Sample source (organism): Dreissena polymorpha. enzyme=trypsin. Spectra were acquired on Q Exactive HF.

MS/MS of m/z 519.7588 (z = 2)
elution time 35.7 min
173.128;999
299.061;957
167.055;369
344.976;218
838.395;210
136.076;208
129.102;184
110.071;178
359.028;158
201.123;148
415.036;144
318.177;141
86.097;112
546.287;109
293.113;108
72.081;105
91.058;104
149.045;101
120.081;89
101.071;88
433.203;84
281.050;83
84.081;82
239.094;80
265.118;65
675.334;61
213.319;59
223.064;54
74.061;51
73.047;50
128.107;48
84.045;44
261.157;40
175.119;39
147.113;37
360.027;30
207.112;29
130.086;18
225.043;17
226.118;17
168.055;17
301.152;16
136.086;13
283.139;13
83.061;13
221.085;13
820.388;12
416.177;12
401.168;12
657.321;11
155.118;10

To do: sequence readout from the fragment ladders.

The precursor's neutral mass is 1037.503 Da, given m/z 519.7588 and charge 2+.

y ladder, starting at 19.018 for water plus a proton, read from the C-terminus:
y1 147.113: +128.095 = K
y2 261.157: +114.044 = N
y3 318.177: +57.020 = G
y4 433.203: +115.026 = D
y5 546.287: +113.084 = L/I
y6 675.334: +129.047 = E
y7 838.395: +163.061 = Y
From the end of the y ladder to the whole peptide (MH+): 200.12 = a gap that fits L/I + S, or T + V (order open)

Result: <200.12>YELDGNK, incomplete where a mass is shown. Leu and Ile weigh the same, so both are written L.

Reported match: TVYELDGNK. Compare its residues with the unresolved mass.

The gap of 200.12 is TV, calculated 200.116.
The whole peptide comes to 1037.503 Da, against 1037.503 measured.

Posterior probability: 99%
Assigned peaks:
mz,ion
72.081,immonium V
74.061,a1
84.045,immonium E-H2O
84.081,immonium K-NH3
86.097,immonium L/I
129.102,y1-H2O
130.086,y1-NH3
136.076,immonium Y
147.113,y1
173.128,a2
201.123,b2
261.157,y2
265.118,int(YE-CO)
293.113,int(YE)
301.152,y3-NH3
318.177,y3
416.177,y4-NH3
433.203,y4
546.287,y5
657.321,y6-H2O
675.334,y6
820.388,y7-H2O
838.395,y7